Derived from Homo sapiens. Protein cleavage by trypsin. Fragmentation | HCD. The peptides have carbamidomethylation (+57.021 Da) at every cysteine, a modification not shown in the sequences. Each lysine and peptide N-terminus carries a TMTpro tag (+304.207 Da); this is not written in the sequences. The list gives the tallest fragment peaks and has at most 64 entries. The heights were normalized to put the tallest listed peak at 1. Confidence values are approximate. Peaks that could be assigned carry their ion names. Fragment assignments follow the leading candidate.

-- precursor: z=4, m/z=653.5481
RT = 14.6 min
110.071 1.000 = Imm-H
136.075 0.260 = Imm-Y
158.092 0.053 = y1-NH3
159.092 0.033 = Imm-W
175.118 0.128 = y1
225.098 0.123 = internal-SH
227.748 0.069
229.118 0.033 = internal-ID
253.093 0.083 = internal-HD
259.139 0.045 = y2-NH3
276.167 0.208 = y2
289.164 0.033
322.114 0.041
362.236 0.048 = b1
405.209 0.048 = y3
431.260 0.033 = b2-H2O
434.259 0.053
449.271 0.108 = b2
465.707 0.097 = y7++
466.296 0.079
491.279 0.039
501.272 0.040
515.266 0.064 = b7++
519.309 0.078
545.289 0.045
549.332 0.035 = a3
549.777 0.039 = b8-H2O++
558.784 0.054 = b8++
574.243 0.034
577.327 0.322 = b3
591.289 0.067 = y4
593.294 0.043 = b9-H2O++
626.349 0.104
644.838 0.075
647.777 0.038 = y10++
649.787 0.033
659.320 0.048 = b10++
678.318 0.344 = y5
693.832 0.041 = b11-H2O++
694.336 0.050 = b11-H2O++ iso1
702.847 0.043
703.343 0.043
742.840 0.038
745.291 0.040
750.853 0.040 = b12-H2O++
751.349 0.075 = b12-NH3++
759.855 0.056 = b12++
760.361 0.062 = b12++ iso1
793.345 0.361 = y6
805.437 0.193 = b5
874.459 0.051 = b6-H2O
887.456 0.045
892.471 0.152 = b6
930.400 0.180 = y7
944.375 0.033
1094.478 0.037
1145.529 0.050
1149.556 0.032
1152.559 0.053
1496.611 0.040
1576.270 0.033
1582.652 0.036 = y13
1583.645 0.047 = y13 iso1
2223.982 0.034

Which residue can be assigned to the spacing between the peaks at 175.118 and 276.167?
Delta = 101.049; match: threonine (T) (residue mass 101.048).

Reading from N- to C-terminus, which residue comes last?
Arginine, R.

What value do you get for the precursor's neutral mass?
M = (m/z − 1.00728) × 4 = 2610.163 Da.

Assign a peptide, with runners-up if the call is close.
- GSQIDSHSSNSNYHDSWETR | secure

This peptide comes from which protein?
Zinc finger CCCH domain-containing protein 13 (ZC3H13, Q5T200), residues 580 to 599.